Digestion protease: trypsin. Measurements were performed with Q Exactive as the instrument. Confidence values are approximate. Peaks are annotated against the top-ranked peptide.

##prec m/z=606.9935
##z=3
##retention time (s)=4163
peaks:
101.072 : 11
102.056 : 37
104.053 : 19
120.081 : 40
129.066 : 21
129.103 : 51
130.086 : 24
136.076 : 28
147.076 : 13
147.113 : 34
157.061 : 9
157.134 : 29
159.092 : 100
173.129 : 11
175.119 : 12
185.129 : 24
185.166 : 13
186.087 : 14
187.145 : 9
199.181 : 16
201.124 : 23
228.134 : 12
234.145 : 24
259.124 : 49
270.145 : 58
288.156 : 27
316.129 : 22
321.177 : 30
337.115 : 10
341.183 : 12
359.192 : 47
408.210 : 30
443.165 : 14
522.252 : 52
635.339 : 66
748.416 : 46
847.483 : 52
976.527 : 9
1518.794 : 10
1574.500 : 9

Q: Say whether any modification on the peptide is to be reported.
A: None.

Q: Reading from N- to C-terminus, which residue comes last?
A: The residue is lysine (K).

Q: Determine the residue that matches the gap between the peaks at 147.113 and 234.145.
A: Taking the difference yields 87.032, in agreement with serine (S), residue mass 87.032.

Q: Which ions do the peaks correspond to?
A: 147.113 (y1 +K), 234.145 (y2 +S), 321.177 (y3 +S), 408.210 (y4 +S), 522.252 (y5 +N), 635.339 (y6 +L), 748.416 (y7 +I), 847.483 (y8 +V), 976.527 (y9 +E), 288.156 (b3 +SSL), 359.192 (b4 +A), 129.103 (y1-H2O), 130.086 (y1-NH3), 157.061 (b2-H2O), 270.145 (b3-H2O), 341.183 (b4-H2O), 147.076 (a2), 157.134 (internal LA-CO), 173.129 (internal SL-CO), 185.129 (internal LA), 186.087 (internal GQ), 201.124 (internal SL), 228.134 (internal LN), 316.129 (internal WE), 101.072 (imm. Q), 102.056 (imm. E), 159.092 (imm. W)

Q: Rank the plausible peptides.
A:
1. SSLAIGQWEVILNSSSK	confident, 99%